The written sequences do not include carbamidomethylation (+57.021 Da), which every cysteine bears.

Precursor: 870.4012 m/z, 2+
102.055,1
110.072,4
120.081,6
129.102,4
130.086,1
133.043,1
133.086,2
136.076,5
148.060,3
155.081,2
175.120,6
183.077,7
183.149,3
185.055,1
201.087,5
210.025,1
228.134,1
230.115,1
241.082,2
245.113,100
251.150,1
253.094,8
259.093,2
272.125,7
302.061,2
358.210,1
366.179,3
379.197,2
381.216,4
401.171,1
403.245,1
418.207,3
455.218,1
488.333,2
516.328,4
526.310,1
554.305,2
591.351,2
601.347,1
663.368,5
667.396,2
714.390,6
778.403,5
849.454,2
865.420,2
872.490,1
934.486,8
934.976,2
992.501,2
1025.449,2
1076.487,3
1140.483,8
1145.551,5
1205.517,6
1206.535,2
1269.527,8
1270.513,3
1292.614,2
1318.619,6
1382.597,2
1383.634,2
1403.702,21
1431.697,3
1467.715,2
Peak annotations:
* 102.06 = E immonium
* 120.08 = F immonium
* 133.04 = C(cam) immonium
* 148.06 = y1
* 245.11 = y2
* 403.25 = b3
* 488.33 = a4
* 516.33 = b4
* 663.37 = b5
* 714.39 = b6-CH4SO
* 778.40 = b6
* 865.42 = b7
* 1025.45 = b8
* 1076.49 = b9-CH4SO
* 1140.48 = b9
* 1269.53 = b10
* 1382.60 = b11
* 1431.70 = b12-CH4SO
First choice: RVFIM[Oxidation]DSCDELIPE [99%]
Molecular formula: C74H118N18O26S2 | Calculated mass: 1738.7906 Da | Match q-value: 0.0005 | From protein: Heat shock protein HSP 90-beta (Hsp90ab1, P11499) | Protein positions: 359-372 | Specificity: one end was not made by the enzyme

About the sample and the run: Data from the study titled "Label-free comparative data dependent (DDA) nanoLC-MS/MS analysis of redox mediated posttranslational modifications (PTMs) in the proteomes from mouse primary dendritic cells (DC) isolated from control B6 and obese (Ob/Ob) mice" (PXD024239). Sample: Mus musculus. For digestion, trypsin was used. Spectrometer: Q Exactive HF.